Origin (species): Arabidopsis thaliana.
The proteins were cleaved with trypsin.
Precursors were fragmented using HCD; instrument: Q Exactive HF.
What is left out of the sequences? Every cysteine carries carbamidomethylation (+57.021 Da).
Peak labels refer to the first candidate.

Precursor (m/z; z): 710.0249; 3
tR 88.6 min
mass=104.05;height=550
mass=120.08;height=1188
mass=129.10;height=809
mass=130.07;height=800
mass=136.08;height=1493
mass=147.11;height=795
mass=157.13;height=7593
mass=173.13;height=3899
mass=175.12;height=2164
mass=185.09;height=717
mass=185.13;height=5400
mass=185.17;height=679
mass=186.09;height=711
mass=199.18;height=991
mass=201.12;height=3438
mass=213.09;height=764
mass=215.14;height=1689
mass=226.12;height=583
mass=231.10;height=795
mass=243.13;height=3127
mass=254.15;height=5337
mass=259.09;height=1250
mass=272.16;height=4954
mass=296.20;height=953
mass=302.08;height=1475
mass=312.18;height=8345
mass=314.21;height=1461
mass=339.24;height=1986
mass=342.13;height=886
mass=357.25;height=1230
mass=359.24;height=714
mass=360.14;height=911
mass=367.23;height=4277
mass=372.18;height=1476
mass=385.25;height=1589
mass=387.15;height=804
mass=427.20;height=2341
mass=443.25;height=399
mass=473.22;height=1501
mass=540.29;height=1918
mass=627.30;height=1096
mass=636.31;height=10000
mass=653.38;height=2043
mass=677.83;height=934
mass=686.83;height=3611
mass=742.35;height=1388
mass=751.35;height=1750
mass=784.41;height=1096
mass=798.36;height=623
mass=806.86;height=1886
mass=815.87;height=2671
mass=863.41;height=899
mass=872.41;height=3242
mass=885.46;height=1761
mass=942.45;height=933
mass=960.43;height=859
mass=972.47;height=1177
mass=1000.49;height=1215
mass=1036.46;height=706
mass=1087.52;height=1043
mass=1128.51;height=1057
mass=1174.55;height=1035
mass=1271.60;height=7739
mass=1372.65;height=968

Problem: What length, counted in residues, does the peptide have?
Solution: 19 residues long.

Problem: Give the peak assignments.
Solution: 175.12 y1; 312.18 y2; 427.20 y3; 540.29 y4; 653.38 y5; 784.41 y6; 885.46 y7; 1000.49 y8; 1087.52 y9; 1174.55 y10; 1271.60 y11; 636.31 y11^2; 1372.65 y12; 686.83 y12^2; 751.35 y13^2; 815.87 y14^2; 872.41 y15^2; 972.47 y17^2; 185.13 b2; 272.16 b3; 385.25 b4; 627.30 y11-H2O^2; 677.83 y12-H2O^2; 742.35 y13-H2O^2; 806.86 y14-H2O^2; 863.41 y15-H2O^2; 254.15 b3-H2O; 367.23 b4-H2O; 157.13 a2; 357.25 a4; 173.13 int. LS-CO; 185.09 int. PS; 201.12 int. LS; 213.09 int. ET-H2O; 215.14 int. LE-CO; 231.10 int. ET; 243.13 int. LE; 259.09 int. EE; 296.20 int. LSI-H2O; 314.21 int. LSI; 342.13 int. EET-H2O; 360.14 int. EET; 372.18 int. LEE; 387.15 int. PSSD; 443.25 int. SILE; 473.22 int. LEET; 104.05 immonium M

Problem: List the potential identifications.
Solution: ALSILEETPSSDTMLLDHR
P(correct): 99%
Alternative assignments: none

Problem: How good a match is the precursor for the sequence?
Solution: The deviation from the calculated m/z of 710.0245 is +0.5 ppm.

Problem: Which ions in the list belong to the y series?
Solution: y1, y2, y3, y4, y5, y6, y7, y8, y9, y10, y11, y12, y13, y14, y15 and y17.

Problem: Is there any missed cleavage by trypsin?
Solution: Zero.